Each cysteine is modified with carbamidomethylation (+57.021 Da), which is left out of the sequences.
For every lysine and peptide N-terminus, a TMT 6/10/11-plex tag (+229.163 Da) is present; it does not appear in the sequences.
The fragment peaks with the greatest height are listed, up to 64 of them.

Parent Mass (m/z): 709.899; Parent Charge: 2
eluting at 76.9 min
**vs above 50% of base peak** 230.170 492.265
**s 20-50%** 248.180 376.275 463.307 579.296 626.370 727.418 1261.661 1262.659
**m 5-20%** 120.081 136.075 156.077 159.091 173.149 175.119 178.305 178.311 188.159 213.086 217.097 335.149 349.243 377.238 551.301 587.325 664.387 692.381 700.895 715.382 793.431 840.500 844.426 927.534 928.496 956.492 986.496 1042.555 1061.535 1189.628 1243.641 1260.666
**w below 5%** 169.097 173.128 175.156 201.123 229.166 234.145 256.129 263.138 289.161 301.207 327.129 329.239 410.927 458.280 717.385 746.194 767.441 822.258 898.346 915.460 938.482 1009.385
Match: FDSITYSK (0.99)
Formula: C60[13C]8H105N11[15N]2O19
Matched intensity: 60%
Bonds covered: 7 of 7
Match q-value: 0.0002
Species: Mus musculus
Peak annotations: whole tag at 230.170; b2 at 492.265; b3 at 579.296; y4 at 727.418; y2 at 463.307; y3 at 626.370; y1 at 376.275; a4 at 664.387; b5 at 793.431; y6 at 927.534; b1 at 377.238; a1 at 349.243; imm. Y at 136.075; b6 at 956.492; b4 at 692.381; y5 at 840.500; imm. F at 120.081; a3 at 551.301; a6 at 928.496; prec-H2O²⁺ at 700.895; y7 at 1042.555; b6-H2O at 938.482; internal-SI-CO at 173.128; internal-SI at 201.123

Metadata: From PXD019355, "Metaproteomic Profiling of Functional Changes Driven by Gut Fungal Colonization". The sample was taken from Mus musculus. Gnotobiotic mice were colonized with a bacterial consortium, a fungal consortium, both, or kept germ-free to study how gut fungi change the host proteome. Jejunal tissue was analysed with TMT 6-plex labelling, with several samples mixed in each run. Sample conditions: material: jejunal tissue. Enzyme: trypsin. Instrument: Orbitrap Fusion Lumos, HCD.